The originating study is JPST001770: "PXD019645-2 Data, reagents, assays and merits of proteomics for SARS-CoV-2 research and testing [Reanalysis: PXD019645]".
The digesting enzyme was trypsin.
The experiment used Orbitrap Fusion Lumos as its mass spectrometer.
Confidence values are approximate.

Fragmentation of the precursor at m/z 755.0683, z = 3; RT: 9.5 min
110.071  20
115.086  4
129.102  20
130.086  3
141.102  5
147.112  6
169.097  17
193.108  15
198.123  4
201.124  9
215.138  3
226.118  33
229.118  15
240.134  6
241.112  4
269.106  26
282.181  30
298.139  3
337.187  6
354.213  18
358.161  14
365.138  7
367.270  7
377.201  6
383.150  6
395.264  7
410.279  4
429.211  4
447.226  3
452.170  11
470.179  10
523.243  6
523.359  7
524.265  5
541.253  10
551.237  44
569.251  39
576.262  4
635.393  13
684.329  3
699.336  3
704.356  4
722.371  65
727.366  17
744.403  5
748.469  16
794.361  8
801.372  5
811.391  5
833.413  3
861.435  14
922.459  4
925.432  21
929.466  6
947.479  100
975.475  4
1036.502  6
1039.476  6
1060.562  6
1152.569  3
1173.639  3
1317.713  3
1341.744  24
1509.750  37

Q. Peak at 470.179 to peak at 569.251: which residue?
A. A difference of 99.072 is observed; it matches valine (V), residue mass 99.068.

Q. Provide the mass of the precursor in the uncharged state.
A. Taking the proton mass 1.00728 off the m/z and then multiplying by 3 gives 2262.183 Da.

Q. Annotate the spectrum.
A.
imm H	110.071
y1-H2O	129.102
y1-NH3	130.086
PA-CO internal	141.102
y1	147.112
PA internal	169.097
PQ-CO internal	198.123
PQ internal	226.118
a2	241.112
b2	269.106
PAL internal	282.181
PQK internal	354.213
b3-H2O	365.138
y3	377.201
b3	383.150
PALI internal	395.264
b4-H2O	452.170
b4	470.179
y4	524.265
a5	541.253
b5-H2O	551.237
b5	569.251
PTFTE internal	576.262
y6-H2O	704.356
y6	722.371
b7	794.361
y7-NH3	833.413
b8	922.459
y8-H2O	929.466
y8	947.479
y9	1060.562
y10	1173.639
y12	1341.744

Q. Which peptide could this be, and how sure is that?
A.
1) HMNSVPQKPALIPQPTFTEK [0.99]